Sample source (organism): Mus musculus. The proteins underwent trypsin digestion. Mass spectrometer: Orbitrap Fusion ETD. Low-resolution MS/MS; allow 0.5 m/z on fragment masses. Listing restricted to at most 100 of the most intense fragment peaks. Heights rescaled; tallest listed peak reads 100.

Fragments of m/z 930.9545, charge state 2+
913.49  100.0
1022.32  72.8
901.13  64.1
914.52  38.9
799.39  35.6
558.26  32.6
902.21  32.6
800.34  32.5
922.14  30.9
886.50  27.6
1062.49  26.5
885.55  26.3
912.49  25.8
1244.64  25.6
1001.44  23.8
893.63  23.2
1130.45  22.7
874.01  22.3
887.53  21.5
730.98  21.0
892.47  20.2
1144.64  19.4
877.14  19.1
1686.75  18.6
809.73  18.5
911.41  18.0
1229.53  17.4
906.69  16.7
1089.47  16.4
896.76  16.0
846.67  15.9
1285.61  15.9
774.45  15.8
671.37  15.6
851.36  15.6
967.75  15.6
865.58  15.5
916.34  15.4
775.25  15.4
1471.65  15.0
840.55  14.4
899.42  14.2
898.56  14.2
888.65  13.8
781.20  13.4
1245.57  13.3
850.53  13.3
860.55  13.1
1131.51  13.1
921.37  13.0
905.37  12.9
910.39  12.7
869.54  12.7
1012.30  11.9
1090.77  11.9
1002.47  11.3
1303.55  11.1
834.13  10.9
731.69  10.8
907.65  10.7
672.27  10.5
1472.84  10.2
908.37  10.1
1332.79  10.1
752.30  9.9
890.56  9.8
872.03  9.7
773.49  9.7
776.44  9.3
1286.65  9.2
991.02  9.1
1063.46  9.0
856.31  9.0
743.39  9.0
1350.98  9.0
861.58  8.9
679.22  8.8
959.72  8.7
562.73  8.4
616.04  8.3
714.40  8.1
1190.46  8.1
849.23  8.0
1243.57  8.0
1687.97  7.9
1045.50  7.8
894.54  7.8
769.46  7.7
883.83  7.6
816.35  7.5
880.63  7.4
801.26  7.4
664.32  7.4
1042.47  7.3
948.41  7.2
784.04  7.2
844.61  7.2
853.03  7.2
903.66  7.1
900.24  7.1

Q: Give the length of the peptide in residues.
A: 15 residues in total.

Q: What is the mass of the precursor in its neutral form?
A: Multiplying (m/z − 1.00728) by 2 gives a neutral mass of 1859.894 Da.

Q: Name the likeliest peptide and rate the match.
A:
- NKFNQVESDKLHMDR (prob. 99%)

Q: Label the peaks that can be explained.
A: {"y4+": 558.26, "y5+": 671.37, "b6-NH3+": 714.40, "y6+": 799.39, "y14++": 874.01, "precursor-H2O++": 922.14, "y8+": 1001.44, "y8+ M+1": 1002.47, "b9-NH3+": 1045.50, "b9+": 1062.49, "b9+ M+1": 1063.46, "y9+": 1130.45, "y9+ M+1": 1131.51, "b10+": 1190.46, "y10+": 1229.53, "b11-H2O+": 1285.61, "b11+": 1303.55, "y12+": 1471.65, "y12+ M+1": 1472.84, "b14+": 1686.75}

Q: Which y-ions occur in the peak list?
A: y4, y5, y6, y8, y9, y10, y12 and y14.

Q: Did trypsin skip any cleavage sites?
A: 2 missed: after K2 and K10.

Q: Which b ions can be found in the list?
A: b9, b10, b11 and b14.